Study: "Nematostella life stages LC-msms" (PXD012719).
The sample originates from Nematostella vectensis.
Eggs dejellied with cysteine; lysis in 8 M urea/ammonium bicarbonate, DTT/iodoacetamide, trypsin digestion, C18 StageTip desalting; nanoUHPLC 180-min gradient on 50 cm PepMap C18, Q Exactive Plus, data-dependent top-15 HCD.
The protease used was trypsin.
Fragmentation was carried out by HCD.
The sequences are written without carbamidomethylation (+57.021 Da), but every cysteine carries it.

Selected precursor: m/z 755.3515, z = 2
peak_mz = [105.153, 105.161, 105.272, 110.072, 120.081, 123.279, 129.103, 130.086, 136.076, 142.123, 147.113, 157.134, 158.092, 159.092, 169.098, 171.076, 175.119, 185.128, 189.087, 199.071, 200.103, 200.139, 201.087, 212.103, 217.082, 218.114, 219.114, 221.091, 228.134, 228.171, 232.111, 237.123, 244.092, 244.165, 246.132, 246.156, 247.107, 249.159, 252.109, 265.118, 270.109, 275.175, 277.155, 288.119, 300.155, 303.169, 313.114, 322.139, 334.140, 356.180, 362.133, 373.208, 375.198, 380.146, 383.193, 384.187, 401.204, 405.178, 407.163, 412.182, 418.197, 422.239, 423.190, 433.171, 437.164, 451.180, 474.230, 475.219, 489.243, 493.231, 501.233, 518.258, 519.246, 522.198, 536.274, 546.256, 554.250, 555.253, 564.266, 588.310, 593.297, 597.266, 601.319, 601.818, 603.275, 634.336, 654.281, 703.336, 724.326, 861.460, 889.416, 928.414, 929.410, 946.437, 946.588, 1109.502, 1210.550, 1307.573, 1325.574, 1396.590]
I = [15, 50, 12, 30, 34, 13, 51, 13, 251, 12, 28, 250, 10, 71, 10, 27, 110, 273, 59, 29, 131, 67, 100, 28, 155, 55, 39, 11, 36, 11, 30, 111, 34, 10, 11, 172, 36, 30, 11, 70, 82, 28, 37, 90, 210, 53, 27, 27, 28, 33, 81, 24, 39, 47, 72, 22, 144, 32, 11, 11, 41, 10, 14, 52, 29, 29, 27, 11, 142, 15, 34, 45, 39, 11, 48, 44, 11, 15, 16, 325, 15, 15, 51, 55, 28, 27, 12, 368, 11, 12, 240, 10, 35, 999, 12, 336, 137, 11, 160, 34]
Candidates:
- LADTYGWDVNEAR - secure, 99%
Chemical formula: C66H96N18O23; Monoisotopic mass: 1508.6896 Da; Bonds covered: 11 of 12; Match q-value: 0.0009; Specificity: one end was not made by the enzyme; Order taken from the database: L1-A2
Marked peaks:
136.076,Y immonium
157.134,a2
158.092,y1-NH3
159.092,W immonium
175.119,y1
185.128,b2
189.087,internal DT-CO
199.071,internal DT-H2O
201.087,internal EA
217.082,internal DT
221.091,internal YG
237.123,internal TY-CO
244.092,internal NE
246.156,y2
247.107,internal TY-H2O
265.118,internal TY
270.109,internal ADT-H2O
288.119,internal ADT
300.155,b3
322.139,internal TYG
362.133,internal DTY-H2O
373.208,a4
375.198,y3
380.146,internal DTY
383.193,b4-H2O
401.204,b4
437.164,internal DTYG
451.180,internal ADTY
489.243,y4
522.198,internal YGWD
536.274,a5
546.256,b5-H2O
555.253,y9²⁺
564.266,b5
588.310,y5
597.266,y10-NH3²⁺
603.275,b6-H2O
654.281,y11-H2O²⁺
703.336,y6
889.416,y7
929.410,y8-NH3
946.437,y8
1109.502,y9
1210.550,y10
1307.573,y11-H2O
1325.574,y11